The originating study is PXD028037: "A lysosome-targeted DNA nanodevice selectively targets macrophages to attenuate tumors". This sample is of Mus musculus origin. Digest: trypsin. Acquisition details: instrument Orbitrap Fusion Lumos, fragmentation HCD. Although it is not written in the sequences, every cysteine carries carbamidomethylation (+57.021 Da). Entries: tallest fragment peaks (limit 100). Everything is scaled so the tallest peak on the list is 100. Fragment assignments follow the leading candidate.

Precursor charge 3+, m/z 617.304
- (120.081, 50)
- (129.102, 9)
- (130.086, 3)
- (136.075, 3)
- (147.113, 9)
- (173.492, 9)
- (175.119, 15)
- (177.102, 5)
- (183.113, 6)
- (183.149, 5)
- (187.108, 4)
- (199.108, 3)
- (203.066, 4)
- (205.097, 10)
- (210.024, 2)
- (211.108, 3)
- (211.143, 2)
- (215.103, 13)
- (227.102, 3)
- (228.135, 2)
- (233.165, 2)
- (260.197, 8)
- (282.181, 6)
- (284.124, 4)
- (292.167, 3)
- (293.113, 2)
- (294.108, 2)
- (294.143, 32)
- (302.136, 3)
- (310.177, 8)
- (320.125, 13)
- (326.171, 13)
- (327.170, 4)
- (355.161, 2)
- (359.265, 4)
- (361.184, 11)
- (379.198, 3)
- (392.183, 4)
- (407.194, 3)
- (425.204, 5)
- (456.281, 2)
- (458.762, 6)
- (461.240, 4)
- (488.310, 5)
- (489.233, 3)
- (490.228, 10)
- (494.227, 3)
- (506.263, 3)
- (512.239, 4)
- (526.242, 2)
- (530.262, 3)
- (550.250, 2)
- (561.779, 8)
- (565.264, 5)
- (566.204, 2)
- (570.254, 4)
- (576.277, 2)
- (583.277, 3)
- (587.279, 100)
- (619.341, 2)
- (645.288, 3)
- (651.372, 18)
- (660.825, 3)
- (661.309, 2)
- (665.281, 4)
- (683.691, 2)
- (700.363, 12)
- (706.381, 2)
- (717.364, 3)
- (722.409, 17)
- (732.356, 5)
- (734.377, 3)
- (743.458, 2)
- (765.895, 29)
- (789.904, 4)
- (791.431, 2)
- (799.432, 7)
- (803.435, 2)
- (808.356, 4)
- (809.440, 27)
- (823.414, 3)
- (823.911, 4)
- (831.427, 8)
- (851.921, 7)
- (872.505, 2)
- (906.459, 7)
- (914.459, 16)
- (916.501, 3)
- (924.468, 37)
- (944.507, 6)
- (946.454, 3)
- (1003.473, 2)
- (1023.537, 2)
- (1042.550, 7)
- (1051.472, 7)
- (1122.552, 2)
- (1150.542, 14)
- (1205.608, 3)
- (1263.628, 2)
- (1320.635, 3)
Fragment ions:
m/z 587.279: y5
m/z 120.081: imm. F
m/z 294.143: y5^2+
m/z 765.895: y13^2+
m/z 914.459: y8
m/z 175.119: y1
m/z 1150.542: b10
m/z 215.103: internal DV
m/z 326.171: internal DPL
m/z 320.125: b3
m/z 700.363: y6
m/z 361.184: y3
m/z 205.097: b2
m/z 490.228: y4
m/z 1042.550: y9
m/z 799.432: y7
m/z 851.921: y15^2+
m/z 1051.472: b9
m/z 177.102: a2
m/z 732.356: internal PLDYKD
m/z 183.149: internal PL-CO
m/z 808.356: b7
m/z 187.108: internal DV-CO
m/z 823.911: y14^2+ M+1
m/z 570.254: y5-NH3
m/z 392.183: internal LDY
m/z 717.364: y12^2+
m/z 199.108: internal PE-CO
m/z 660.825: y11^2+
m/z 489.233: internal PLDY
m/z 1205.608: y10
m/z 506.263: internal YKDV
m/z 227.102: internal PE
m/z 292.167: internal YK
m/z 530.262: b5
m/z 136.075: imm. Y
m/z 407.194: internal DYK
m/z 645.288: b6
m/z 823.414: y14^2+
m/z 1320.635: y11
m/z 456.281: internal KDVI
m/z 1263.628: b11
m/z 211.143: internal PL
m/z 526.242: b9^2+
m/z 1122.552: a10
Potential peptides:
1. FGDPLDYKDVIPEADR	99%
Modified residues: none
Elemental formula: C83H124N20O28
Bond coverage: 14 of 15
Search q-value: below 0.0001
Order taken from the database: A14-D15